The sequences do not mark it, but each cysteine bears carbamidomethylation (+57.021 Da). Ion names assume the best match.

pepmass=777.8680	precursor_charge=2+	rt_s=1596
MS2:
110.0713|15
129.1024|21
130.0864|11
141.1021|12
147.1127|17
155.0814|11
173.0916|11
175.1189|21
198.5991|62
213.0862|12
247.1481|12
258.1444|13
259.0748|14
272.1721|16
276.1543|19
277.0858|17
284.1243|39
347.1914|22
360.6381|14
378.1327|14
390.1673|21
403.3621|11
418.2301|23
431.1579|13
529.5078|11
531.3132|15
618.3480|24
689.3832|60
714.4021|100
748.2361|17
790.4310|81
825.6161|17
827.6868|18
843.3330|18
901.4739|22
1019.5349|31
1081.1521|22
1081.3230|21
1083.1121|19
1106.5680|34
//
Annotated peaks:
* 147.1127 = y1
* 276.1543 = y2
* 347.1914 = y3
* 418.2301 = y4
* 531.3132 = y5
* 618.3480 = y6
* 689.3832 = y7
* 790.4310 = y8
* 1019.5349 = y10
* 1106.5680 = y11
* 173.0916 = b2
* 129.1024 = y1-H2O
* 130.0864 = y1-NH3
* 258.1444 = y2-H2O
* 155.0814 = b2-H2O
* 284.1243 = b3-H2O
* 431.1579 = b4-H2O
* 259.0748 = internal EM(ox)-H2O
* 277.0858 = internal EM(ox)
* 378.1327 = internal TEM(ox)
Putative peptide: ATEM(ox)STQTASLAAQ(deam)K, probability 0.99
PTMs: oxidation on M4 and deamidation on Q14
Theoretical neutral mass: 1553.7243 Da
Intensity explained: 52%
Cleavages seen: 11 of 14
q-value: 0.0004
Order not fixed by the main ion series: A1-T2, E3-M4, T6-Q7

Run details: The sample was taken from Schistosoma mansoni. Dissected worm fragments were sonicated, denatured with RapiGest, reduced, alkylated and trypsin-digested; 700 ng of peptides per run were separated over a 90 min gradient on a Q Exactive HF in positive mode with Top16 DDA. Sample conditions: material: esophageal fragment of adult worm; time: adult, 45 days after mouse infection. Enzyme: trypsin. Instrument = Q Exactive HF.